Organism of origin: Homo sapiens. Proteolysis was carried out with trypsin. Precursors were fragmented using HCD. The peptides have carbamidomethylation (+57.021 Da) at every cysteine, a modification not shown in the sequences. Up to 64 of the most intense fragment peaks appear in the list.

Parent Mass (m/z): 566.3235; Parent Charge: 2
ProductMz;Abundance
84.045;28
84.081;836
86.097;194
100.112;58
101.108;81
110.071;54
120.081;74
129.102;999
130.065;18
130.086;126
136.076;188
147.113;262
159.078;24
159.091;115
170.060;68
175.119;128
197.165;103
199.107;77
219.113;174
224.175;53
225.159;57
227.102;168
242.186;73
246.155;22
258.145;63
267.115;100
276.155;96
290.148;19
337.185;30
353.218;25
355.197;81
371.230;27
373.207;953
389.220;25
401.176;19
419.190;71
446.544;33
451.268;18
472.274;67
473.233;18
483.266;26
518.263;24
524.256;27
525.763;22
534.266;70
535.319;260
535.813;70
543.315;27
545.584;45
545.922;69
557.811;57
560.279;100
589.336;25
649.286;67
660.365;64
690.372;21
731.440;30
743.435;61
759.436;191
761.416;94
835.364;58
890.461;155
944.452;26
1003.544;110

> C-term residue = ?
Lysine, i.e. K.

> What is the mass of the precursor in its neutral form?
1130.632 Da, found by subtracting 1.00728 from the m/z and multiplying the difference by 2.

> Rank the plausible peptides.
KLEAFAVPEK
Conf.: firm

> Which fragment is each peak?
* 147.113 = y1
* 276.155 = y2
* 373.207 = y3
* 472.274 = y4
* 543.315 = y5
* 690.372 = y6
* 761.416 = y7
* 890.461 = y8
* 1003.544 = y9
* 242.186 = b2
* 371.230 = b3
* 589.336 = b5
* 660.365 = b6
* 759.436 = b7
* 129.102 = y1-H2O
* 130.086 = y1-NH3
* 258.145 = y2-H2O
* 355.197 = y3-H2O
* 337.185 = y6-NH3++
* 224.175 = b2-H2O
* 225.159 = b2-NH3
* 353.218 = b3-H2O
* 101.108 = a1
* 731.440 = a7
* 557.811 = p-NH3++
* 199.107 = internal PE-CO
* 219.113 = internal AF
* 227.102 = internal PE
* 290.148 = internal AFA
* 389.220 = internal AFAV
* 419.190 = internal EAFA
* 84.045 = imm E-H2O
* 84.081 = imm K-NH3
* 86.097 = imm L/I
* 120.081 = imm F

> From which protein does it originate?
E3 ubiquitin-protein ligase MSL2 (MSL2, Q9HCI7), residues 509 to 518.

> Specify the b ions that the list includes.
b2, b3, b5, b6 and b7.

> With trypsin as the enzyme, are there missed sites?
Cleavage did not occur after K1; the total is 1.